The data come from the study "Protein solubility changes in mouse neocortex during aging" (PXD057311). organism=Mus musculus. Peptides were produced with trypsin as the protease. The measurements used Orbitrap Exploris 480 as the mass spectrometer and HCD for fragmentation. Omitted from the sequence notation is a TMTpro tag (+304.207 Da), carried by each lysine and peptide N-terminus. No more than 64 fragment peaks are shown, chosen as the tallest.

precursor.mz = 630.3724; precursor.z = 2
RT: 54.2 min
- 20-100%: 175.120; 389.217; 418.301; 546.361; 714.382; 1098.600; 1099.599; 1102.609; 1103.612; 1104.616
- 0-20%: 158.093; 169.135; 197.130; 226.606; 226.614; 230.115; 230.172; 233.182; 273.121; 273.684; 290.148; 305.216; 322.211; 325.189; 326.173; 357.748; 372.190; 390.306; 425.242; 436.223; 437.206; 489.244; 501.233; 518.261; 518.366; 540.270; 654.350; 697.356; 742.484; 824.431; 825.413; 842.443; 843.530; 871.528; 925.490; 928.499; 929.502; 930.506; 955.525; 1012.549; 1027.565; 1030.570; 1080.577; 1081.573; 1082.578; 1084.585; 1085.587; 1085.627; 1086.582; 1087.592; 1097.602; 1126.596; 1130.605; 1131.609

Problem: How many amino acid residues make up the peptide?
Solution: Residue count: 8.

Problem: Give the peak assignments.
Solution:
158.093: y_1-17
175.120: y_1
273.121: y_2-17
290.148: y_2
305.216: tag ion
325.189: internal-QPV
326.173: internal-PVE
372.190: y_3-17
389.217: y_3
390.306: a_1
418.301: b_1
425.242: internal-PVEV
501.233: y_4-17
518.261: y_4
518.366: a_2
540.270: internal-PVEVD
546.361: b_2
697.356: y_6-17
714.382: y_6
742.484: b_4
824.431: y_7-18
825.413: y_7-17
842.443: y_7
843.530: a_5
871.528: b_5
1085.627: b_7

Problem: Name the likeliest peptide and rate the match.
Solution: IQPVEVDR (prob. 99%)

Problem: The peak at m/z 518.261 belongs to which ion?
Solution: Assignment for m/z 518.261: y_4, i.e. the last 4 residues (EVDR), charge 1+.

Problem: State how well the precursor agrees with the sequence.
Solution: Since the calculated m/z is 630.3676, the error works out to +7.7 ppm.

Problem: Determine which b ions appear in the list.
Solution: b1, b2, b4, b5 and b7.

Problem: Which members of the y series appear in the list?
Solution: y1, y2, y3, y4, y6 and y7.